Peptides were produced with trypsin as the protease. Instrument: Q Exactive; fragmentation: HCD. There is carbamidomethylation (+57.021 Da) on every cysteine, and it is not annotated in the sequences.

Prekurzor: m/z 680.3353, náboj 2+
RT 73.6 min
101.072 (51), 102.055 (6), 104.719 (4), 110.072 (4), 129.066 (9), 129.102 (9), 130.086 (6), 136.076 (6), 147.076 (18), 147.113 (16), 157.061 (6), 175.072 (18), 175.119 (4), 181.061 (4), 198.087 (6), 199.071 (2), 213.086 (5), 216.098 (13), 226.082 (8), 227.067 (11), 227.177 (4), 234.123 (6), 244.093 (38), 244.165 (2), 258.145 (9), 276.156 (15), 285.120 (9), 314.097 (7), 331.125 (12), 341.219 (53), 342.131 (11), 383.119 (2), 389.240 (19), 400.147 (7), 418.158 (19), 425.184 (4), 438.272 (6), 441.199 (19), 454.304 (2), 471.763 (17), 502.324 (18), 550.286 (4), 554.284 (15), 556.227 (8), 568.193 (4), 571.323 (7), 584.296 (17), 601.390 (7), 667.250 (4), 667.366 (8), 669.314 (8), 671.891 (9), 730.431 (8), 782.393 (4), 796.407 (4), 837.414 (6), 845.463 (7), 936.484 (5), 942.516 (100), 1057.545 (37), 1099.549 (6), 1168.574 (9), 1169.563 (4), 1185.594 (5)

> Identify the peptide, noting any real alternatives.
#1 SSQDPDEVIIEK - 0.99

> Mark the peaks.
147.113 y1, 276.156 y2, 389.240 y3, 502.324 y4, 601.390 y5, 730.431 y6, 845.463 y7, 942.516 y8, 471.763 y8(2+), 1057.545 y9, 1185.594 y10, 175.072 b2, 418.158 b4, 129.102 y1-H2O, 130.086 y1-NH3, 258.145 y2-H2O, 1168.574 y10-NH3, 584.296 y10-H2O(2+), 157.061 b2-H2O, 285.120 b3-H2O, 400.147 b4-H2O, 147.076 a2, 198.087 internal-SQ-H2O, 213.086 internal-DP, 216.098 internal-SQ, 227.177 internal-II, 244.093 internal-QD, 331.125 internal-SQD, 342.131 internal-PDE, 441.199 internal-PDEV, 554.284 internal-PDEVI, 667.366 internal-PDEVII, 101.072 imm. Q, 102.055 imm. E

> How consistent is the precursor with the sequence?
The m/z calculates to 680.3355, so the error is -0.4 ppm.

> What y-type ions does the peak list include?
y1, y2, y3, y4, y5, y6, y7, y8, y9 and y10.

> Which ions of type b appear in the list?
b2 and b4.

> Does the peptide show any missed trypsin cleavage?
Missed sites: 0.